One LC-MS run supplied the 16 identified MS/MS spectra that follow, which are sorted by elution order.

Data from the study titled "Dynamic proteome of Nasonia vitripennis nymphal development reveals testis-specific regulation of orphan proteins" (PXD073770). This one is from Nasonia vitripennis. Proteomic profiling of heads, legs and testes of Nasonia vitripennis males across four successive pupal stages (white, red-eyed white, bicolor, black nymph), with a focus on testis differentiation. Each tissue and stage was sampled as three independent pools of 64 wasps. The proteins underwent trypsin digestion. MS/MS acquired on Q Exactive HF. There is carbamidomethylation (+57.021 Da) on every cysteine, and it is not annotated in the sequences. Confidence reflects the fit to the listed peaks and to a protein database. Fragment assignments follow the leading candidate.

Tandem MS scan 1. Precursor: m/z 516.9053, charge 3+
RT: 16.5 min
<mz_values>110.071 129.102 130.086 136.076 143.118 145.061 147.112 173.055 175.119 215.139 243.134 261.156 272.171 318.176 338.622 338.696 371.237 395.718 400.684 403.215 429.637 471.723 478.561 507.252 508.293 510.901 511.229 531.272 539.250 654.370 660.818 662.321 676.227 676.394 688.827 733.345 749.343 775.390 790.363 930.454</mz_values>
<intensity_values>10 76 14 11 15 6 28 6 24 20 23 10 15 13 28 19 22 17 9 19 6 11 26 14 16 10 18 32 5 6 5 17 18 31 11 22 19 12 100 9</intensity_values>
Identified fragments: 145.06 [a2], 173.06 [b2], 175.12 [y1], 272.17 [y2], 400.68 [b8++], 403.22 [y3], 478.56 [y13+++], 510.90 [precursor-H2O+++], 511.23 [precursor-NH3+++], 531.27 [y4], 539.25 [y9++], 688.83 [y12++], 749.34 [y6]
Candidate: DGGNKRGDSMQMPR
Certainty: firm
Calculated mass: 1547.6933 Da
Precursor error: +0.5 ppm
Explained intensity: 26%

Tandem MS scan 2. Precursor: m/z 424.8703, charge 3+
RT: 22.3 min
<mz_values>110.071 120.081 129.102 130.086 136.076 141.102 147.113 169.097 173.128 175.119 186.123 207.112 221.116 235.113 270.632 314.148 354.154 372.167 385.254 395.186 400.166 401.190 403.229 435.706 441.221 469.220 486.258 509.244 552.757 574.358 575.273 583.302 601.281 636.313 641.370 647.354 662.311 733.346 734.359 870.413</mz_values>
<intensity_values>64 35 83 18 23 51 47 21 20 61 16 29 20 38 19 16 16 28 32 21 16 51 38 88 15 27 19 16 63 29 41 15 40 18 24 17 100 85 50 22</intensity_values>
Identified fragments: 110.07 [Imm-H], 120.08 [Imm-F], 141.10 [a2], 169.10 [b2], 175.12 [y1], 270.63 [b5++], 354.15 [internal SFH-H2O], 372.17 [internal SFH], 401.19 [y11+++], 403.23 [y3], 435.71 [y8++], 469.22 [internal PSFH], 509.24 [y9++], 552.76 [y10++], 575.27 [y5], 601.28 [y11++], 662.31 [y6], 733.35 [y7], 870.41 [y8]
Candidate: APSFHASGDVER
Certainty: firm
Calculated mass: 1271.5895 Da
Precursor error: -0.3 ppm
Explained intensity: 60%

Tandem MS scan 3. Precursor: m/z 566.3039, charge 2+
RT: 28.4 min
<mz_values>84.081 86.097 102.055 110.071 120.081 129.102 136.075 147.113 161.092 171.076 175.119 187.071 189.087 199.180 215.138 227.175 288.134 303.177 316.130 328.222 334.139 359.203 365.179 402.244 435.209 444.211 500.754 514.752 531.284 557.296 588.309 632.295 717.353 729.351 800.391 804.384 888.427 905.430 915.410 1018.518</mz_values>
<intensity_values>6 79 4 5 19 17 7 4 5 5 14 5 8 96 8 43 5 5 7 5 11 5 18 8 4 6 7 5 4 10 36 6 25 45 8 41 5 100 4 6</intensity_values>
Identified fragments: 86.10 [Imm-L/I], 102.06 [Imm-E], 161.09 [internal TS-CO], 171.08 [internal TS-H2O], 175.12 [y1], 189.09 [internal TS], 199.18 [a2], 215.14 [internal LT], 227.18 [b2], 303.18 [y2], 328.22 [b3], 402.24 [y3], 444.21 [y8-H2O++], 500.75 [y9-H2O++], 531.28 [y4], 557.30 [precursor-H2O++], 588.31 [y5], 717.35 [y6], 804.38 [y7], 905.43 [y8], 1018.52 [y9]
Candidate: LLTSEGEVQR
Certainty: firm
Calculated mass: 1130.5932 Da
Precursor error: +0.1 ppm
Explained intensity: 74%
Another precursor seems to contribute: EGFAPSGEPSR, charge 2, m/z 567.27; its peaks: 187.07 [b2], 334.14 [b3], 359.20 [y3], 632.30 [y6], 729.35 [y7], 800.39 [y8]

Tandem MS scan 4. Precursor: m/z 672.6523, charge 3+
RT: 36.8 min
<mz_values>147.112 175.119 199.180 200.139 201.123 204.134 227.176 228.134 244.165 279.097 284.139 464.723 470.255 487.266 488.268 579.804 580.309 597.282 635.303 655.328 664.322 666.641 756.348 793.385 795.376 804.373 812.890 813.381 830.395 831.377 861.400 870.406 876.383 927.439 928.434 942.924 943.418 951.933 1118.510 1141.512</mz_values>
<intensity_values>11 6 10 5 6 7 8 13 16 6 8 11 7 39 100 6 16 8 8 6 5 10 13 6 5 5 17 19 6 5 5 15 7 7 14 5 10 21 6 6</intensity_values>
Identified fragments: 175.12 [y1], 464.72 [y8++], 597.28 [y5], 666.64 [precursor-H2O+++], 756.35 [y13-NH3++], 831.38 [y7], 928.43 [y8], 942.92 [y16-H2O++], 943.42 [y16-NH3++], 951.93 [y16++]
Candidate: LTWSKDEEVPYAHNGNR
Certainty: good
Calculated mass: 2014.9497 Da
Precursor error: -7.3 ppm
Explained intensity: 21%

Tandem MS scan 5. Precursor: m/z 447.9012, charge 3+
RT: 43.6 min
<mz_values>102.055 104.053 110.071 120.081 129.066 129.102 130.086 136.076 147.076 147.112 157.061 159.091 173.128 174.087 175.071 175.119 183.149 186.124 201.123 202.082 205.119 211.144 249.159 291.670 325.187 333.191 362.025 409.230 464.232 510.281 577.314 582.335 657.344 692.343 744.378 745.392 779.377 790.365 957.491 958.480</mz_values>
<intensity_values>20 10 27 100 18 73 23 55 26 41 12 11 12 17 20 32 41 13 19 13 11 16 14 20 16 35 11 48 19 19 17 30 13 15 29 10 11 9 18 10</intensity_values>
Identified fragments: 110.07 [Imm-H], 120.08 [Imm-F], 147.08 [a2], 157.06 [b2-H2O], 175.07 [b2], 175.12 [y1], 205.12 [y3++], 325.19 [internal PIN], 409.23 [y3], 510.28 [y4], 657.34 [y5], 744.38 [y6], 957.49 [y8]
Candidate: SSPINVSFTPHR
Certainty: firm
Calculated mass: 1340.6837 Da
Precursor error: -1.4 ppm
Explained intensity: 39%

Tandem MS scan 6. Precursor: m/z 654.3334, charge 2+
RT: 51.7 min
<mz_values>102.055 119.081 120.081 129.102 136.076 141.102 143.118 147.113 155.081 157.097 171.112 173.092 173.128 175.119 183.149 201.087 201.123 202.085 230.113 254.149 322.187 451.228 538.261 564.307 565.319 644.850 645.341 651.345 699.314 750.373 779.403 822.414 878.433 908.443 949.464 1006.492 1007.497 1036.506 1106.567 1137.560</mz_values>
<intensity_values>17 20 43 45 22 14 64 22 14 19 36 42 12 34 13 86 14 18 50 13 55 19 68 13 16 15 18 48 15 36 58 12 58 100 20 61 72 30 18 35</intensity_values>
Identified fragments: 102.06 [Imm-E], 120.08 [Imm-F], 143.12 [a2], 171.11 [b2], 173.13 [internal LS-CO], 175.12 [y1], 201.12 [internal LS], 230.11 [internal TQ], 254.15 [b3-H2O], 322.19 [y2], 451.23 [y3], 538.26 [y4], 651.35 [y5], 779.40 [y6], 908.44 [y7], 1036.51 [y8], 1137.56 [y9]
Candidate: GITQEQLSEFR
Certainty: firm
Calculated mass: 1306.6517 Da
Precursor error: +0.4 ppm
Explained intensity: 51%

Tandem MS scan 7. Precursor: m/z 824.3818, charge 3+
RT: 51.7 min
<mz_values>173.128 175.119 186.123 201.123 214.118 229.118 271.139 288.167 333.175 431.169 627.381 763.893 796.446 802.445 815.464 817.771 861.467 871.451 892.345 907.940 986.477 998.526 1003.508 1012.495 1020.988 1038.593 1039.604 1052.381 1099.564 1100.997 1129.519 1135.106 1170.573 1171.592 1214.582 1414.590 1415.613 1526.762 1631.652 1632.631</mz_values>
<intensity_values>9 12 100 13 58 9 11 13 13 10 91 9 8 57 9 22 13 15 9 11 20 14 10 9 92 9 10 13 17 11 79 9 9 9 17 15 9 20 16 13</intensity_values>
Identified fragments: 175.12 [y1], 186.12 [a2], 214.12 [b2], 229.12 [internal DI], 271.14 [b3], 431.17 [b4], 627.38 [y5], 763.89 [y13++], 871.45 [y7], 907.94 [y16++], 986.48 [y8], 1020.99 [y18++], 1099.56 [y9], 1101.00 [y19++], 1129.52 [y20++], 1214.58 [y10], 1526.76 [y13]
Candidate: NVGCPENSSPSKDIDEDPLLER
Certainty: firm
Calculated mass: 2470.1282 Da
Precursor error: -1.9 ppm
Explained intensity: 65%
Another precursor seems to contribute: VTPQRTEIILM[Oxidation]ATHTQSVLGEK, charge 3, m/z 823.44; its peaks: 201.12 [b2], 333.18 [y3], 861.47 [y8], 998.53 [y9], 1038.59 [b9]

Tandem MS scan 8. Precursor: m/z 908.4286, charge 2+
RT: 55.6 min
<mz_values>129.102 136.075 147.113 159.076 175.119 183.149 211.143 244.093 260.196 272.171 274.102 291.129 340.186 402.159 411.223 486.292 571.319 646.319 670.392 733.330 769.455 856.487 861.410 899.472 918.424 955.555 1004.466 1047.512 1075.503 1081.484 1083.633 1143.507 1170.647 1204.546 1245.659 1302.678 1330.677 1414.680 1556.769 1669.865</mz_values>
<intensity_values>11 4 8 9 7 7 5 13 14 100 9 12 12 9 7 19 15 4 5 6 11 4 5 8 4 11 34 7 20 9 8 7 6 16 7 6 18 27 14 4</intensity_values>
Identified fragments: 136.08 [Imm-Y], 159.08 [b2], 175.12 [y1], 183.15 [internal PI-CO], 211.14 [internal PI], 244.09 [internal DQ], 272.17 [y2], 274.10 [b3], 340.19 [internal PIE], 402.16 [b4], 411.22 [internal PIEA], 1004.47 [y8], 1075.50 [y9], 1204.55 [y10], 1414.68 [y12]
Candidate: SADQPIEAPEEVYDPR
Certainty: good
Calculated mass: 1814.8323 Da
Precursor error: +5.7 ppm
Explained intensity: 56%
Another precursor seems to contribute: VRLSDVVSVQSCPEIK, charge 2, m/z 908.48; its peaks: 147.11 [y1], 260.20 [y2], 486.29 [y4], 571.32 [b5], 646.32 [y5], 769.46 [b7], 856.49 [b8], 861.41 [y7], 955.56 [b9], 1047.51 [y9], 1170.65 [b11], 1330.68 [b12], 1556.77 [b14]

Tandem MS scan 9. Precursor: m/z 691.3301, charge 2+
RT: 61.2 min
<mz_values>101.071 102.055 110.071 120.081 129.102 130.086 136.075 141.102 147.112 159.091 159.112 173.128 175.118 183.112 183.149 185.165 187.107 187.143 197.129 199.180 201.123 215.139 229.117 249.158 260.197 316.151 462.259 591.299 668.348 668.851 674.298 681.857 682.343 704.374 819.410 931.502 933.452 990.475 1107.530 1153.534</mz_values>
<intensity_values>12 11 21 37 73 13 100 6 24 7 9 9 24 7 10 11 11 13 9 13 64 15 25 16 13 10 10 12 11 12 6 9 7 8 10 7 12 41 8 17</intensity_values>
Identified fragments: 102.06 [Imm-E], 129.10 [y1-H2O], 130.09 [y1-NH3], 136.08 [Imm-Y], 147.11 [y1], 201.12 [a2], 229.12 [b2], 260.20 [y2], 316.15 [internal SDI], 462.26 [y4], 591.30 [y5], 704.37 [y6], 819.41 [y7], 933.45 [y8], 990.48 [y9], 1153.53 [y10]
Candidate: DLYGNDLESDIK
Certainty: firm
Calculated mass: 1380.6409 Da
Precursor error: +3.4 ppm
Explained intensity: 60%

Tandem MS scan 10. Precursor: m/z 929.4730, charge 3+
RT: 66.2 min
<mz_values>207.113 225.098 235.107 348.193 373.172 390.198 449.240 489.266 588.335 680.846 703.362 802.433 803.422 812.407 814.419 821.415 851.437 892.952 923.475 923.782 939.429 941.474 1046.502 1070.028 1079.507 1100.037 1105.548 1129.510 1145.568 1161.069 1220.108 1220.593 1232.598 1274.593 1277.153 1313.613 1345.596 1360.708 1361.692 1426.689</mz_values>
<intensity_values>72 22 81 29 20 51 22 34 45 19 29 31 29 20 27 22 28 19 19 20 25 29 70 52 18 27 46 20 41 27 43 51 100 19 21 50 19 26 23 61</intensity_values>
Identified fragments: 207.11 [a2], 235.11 [b2], 348.19 [b3], 373.17 [y3-NH3], 390.20 [y3], 449.24 [b4], 489.27 [y4], 588.34 [y5], 680.85 [y12++], 703.36 [y6], 802.43 [y7], 812.41 [b15-H2O++], 821.42 [b15++], 851.44 [y23+++], 923.78 [precursor-NH3+++], 941.47 [b9], 1046.50 [y9], 1070.03 [y19++], 1100.04 [b20++], 1105.55 [y20++], 1145.57 [y10], 1161.07 [y21-NH3++], 1220.11 [y22++], 1232.60 [y11], 1313.61 [b12], 1360.71 [y12], 1426.69 [b13]
Candidate: SFLTQAGHVNEELKSVDEVDVVNEK
Certainty: good
Calculated mass: 2785.3770 Da
Precursor error: +7.2 ppm
Explained intensity: 78%

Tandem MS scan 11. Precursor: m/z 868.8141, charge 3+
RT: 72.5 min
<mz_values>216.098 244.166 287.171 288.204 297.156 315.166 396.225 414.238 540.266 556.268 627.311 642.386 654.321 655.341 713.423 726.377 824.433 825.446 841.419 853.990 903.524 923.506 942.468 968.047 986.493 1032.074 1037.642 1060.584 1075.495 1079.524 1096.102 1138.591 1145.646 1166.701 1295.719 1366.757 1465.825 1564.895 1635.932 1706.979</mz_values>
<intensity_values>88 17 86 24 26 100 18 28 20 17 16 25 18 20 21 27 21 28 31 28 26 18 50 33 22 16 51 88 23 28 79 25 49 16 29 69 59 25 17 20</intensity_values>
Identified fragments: 216.10 [b3], 287.17 [a4], 297.16 [b4-H2O], 315.17 [b4], 396.23 [b5-H2O], 414.24 [b5], 642.39 [y6], 713.42 [y7], 853.99 [y17++], 903.52 [y18++], 968.05 [y19++], 1032.07 [y20++], 1037.64 [y10], 1060.58 [y21++], 1096.10 [y22++], 1145.65 [y23++], 1295.72 [y12], 1366.76 [y13], 1465.83 [y14], 1564.90 [y15], 1635.93 [y16], 1706.98 [y17]
Candidate: SAGVVAGQEVAAVVAEEPKVAPVAVEK
Certainty: firm
Calculated mass: 2603.4170 Da
Precursor error: +1.3 ppm
Explained intensity: 70%

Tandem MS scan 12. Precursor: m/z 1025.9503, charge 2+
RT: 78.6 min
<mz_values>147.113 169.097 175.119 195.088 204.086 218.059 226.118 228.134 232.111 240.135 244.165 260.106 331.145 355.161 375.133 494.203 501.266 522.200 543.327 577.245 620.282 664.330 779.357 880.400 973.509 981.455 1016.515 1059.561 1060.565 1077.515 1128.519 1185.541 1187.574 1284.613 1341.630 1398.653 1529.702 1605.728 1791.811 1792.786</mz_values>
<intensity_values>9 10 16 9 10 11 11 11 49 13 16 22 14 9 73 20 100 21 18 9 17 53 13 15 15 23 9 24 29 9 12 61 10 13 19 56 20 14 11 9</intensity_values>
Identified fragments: 147.11 [y1], 226.12 [internal PQ], 232.11 [a2], 260.11 [b2], 355.16 [internal PQE], 375.13 [b3], 494.20 [a4], 501.27 [y4], 522.20 [b4], 664.33 [y5], 779.36 [y6], 880.40 [y7], 981.46 [y8], 1128.52 [y9], 1185.54 [y10], 1284.61 [y11], 1341.63 [y12], 1398.65 [y13], 1529.70 [y14]
Candidate: CVDFMGGVGFTTDYPQEK
Certainty: firm
Calculated mass: 2049.8812 Da
Precursor error: +2.4 ppm
Explained intensity: 68%

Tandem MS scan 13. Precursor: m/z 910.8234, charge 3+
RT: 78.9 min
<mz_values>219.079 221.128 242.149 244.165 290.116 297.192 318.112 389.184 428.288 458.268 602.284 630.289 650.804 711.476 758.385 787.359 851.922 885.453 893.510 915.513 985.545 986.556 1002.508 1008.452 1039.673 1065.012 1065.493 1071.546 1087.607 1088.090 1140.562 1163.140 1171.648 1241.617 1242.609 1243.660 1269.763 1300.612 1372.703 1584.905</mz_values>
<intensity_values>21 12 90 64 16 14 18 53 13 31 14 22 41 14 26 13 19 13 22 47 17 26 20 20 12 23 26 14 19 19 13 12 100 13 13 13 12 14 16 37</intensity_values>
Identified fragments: 219.08 [internal AM[Oxidation]], 242.15 [b3], 244.17 [y2], 290.12 [internal AAM[Oxidation]], 389.18 [b4], 428.29 [y4], 711.48 [y7], 985.55 [y19++], 1087.61 [y21++], 1163.14 [y23-NH3++], 1171.65 [y23++], 1269.76 [y12], 1584.91 [y15]
Candidate: VAAM[Oxidation]PAGFAGEKPFATENTLAIVALPK
Certainty: good
Calculated mass: 2729.4462 Da
Precursor error: +0.8 ppm
Explained intensity: 47%

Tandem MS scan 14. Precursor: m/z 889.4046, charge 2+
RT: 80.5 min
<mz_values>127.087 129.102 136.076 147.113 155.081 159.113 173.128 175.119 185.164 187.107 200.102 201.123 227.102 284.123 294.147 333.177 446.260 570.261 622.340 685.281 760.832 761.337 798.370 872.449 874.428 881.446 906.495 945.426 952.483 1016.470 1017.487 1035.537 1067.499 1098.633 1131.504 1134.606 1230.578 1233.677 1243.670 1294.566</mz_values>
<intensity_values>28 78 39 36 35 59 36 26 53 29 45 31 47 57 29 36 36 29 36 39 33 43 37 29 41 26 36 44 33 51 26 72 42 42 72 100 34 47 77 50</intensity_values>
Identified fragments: 129.10 [y1-H2O], 136.08 [Imm-Y], 147.11 [y1], 173.13 [a2], 201.12 [b2], 284.12 [internal GPE], 294.15 [y2], 570.26 [y4], 685.28 [y5], 760.83 [y12++], 761.34 [y12++ M+1], 798.37 [y6], 881.45 [y7-CH4SO], 952.48 [y8-CH4SO], 1016.47 [y8], 1067.50 [y9-CH4SO], 1131.50 [y9], 1294.57 [y10]
Candidate: VTGPEYDAFIDEFM[Oxidation]K
Certainty: firm
Calculated mass: 1776.7917 Da
Precursor error: +1.7 ppm
Explained intensity: 44%
Another precursor seems to contribute: SVGDGEVVEFDVVIGEK, charge 2, m/z 889.45; its peaks: 187.11 [b2], 333.18 [y3], 446.26 [y4], 906.50 [y8], 1035.54 [y9], 1134.61 [y10], 1233.68 [y11]

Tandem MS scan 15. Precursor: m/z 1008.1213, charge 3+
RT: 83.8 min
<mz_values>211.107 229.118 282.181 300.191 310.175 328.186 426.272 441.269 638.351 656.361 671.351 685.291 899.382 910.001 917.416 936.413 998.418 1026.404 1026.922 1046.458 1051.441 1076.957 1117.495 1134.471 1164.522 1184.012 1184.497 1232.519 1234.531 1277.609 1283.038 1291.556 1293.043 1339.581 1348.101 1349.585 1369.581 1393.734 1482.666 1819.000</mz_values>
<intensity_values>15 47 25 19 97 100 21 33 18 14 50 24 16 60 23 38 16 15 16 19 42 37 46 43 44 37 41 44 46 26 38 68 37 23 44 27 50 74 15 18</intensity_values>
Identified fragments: 211.11 [b2-H2O], 229.12 [b2], 300.19 [a3], 310.18 [b3-H2O], 328.19 [b3], 441.27 [b4], 638.35 [b6-H2O], 656.36 [b6], 671.35 [y5], 685.29 [y11++], 917.42 [y7], 1046.46 [y8], 1076.96 [y18++], 1117.50 [y9], 1134.47 [y19++], 1184.01 [y20++], 1232.52 [y10], 1234.53 [y21++], 1277.61 [b12-NH3], 1283.04 [y22-NH3++], 1291.56 [y22++], 1339.58 [b23++], 1348.10 [y23++], 1369.58 [y11], 1482.67 [y12]
Candidate: [Acetyl]-VSVLNTVDTGHEDMIHDAEMDYYGLR
Certainty: firm
Calculated mass: 3021.3484 Da
Precursor error: -2.1 ppm
Explained intensity: 67%

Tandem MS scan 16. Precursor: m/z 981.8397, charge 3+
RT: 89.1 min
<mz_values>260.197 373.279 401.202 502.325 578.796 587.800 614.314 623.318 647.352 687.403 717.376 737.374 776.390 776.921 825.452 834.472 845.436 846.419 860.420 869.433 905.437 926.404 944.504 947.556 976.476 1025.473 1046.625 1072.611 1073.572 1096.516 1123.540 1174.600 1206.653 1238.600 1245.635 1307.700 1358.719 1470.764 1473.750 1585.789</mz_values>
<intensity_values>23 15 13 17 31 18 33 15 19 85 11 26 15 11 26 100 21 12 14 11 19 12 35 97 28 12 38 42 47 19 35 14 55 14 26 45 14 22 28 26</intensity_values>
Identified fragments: 260.20 [y2], 373.28 [y3], 401.20 [internal VETA], 502.33 [y4], 578.80 [b11-H2O++], 587.80 [b11++], 614.31 [b12-H2O++], 623.32 [b12++], 687.40 [y6], 717.38 [b7], 737.37 [b14++], 834.47 [y7], 845.44 [b8], 860.42 [b16-H2O++], 869.43 [b16++], 944.50 [b9], 947.56 [y8], 1046.63 [y9], 1174.60 [b11], 1206.65 [y10], 1245.64 [b12], 1307.70 [y11], 1358.72 [b13], 1470.76 [y12], 1473.75 [b14], 1585.79 [y13]
Candidate: TGSTLKEQVETALDYTCVLFGQEILK
Certainty: firm
Calculated mass: 2942.4947 Da
Precursor error: +0.9 ppm
Explained intensity: 73%